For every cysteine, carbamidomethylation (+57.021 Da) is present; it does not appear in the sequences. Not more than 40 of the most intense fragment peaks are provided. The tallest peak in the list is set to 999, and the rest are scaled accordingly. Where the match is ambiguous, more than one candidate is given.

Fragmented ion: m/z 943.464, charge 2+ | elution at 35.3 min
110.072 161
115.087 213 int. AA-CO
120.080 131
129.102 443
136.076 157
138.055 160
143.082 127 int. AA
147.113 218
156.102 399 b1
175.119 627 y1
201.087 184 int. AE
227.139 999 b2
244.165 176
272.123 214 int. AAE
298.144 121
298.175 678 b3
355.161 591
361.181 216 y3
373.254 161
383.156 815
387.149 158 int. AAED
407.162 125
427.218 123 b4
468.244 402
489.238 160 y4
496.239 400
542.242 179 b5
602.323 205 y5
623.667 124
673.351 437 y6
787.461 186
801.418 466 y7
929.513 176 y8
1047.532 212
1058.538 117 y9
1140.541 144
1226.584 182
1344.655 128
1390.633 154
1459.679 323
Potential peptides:
1. [Acetyl]-LAAEDATNEKQALQGER, 99%
PTMs: acetylation on the N-terminus; Monoisotopic mass: 1884.9177 Da; Backbone bonds with an ion: 13 of 16

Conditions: The biological source of the sample is Homo sapiens. Sample conditions: run type: fraction series; material: post-mortem brain tissue; clinical group: dementia; fraction: ERLIC fraction 11. Proteins were subjected to digestion with trypsin. The technique used to fragment the peptides was HCD.